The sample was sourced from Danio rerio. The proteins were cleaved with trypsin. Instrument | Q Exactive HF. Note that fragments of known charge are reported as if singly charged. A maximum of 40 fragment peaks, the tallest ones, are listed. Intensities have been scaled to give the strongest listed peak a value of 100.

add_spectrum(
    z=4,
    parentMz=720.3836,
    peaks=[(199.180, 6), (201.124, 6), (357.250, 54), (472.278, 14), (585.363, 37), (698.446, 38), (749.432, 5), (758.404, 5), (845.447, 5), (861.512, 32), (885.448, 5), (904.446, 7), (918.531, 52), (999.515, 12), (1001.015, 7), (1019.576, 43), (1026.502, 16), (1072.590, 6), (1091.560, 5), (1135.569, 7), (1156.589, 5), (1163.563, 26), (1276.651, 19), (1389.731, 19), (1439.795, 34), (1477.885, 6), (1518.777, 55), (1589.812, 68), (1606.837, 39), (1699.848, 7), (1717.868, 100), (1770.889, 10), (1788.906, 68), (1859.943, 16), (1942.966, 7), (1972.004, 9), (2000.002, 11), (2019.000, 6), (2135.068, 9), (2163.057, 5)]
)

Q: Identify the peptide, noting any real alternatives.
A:
1) SDTMRPGPALHLLEAQAATGYIIDPIK, probability 99%

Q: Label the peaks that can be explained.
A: 357.250 (y3) | 472.278 (y4) | 585.363 (y5) | 698.446 (y6) | 861.512 (y7) | 918.531 (y8) | 1019.576 (y9) | 1026.502 (b10) | 1135.569 (a11) | 1163.563 (b11) | 1276.651 (b12) | 1389.731 (b13) | 1518.777 (b14) | 1589.812 (b15) | 1699.848 (b16-H2O) | 1717.868 (b16) | 1770.889 (b17-H2O) | 1788.906 (b17) | 1859.943 (b18) | 1942.966 (b19-H2O) | 2000.002 (b20-H2O) | 2163.057 (b21-H2O)

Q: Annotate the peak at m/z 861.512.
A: m/z: 861.512 | Ion: y7 | Description: the last 7 residues (YIIDPIK), charge 1+

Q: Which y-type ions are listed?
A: y3, y4, y5, y6, y7, y8 and y9.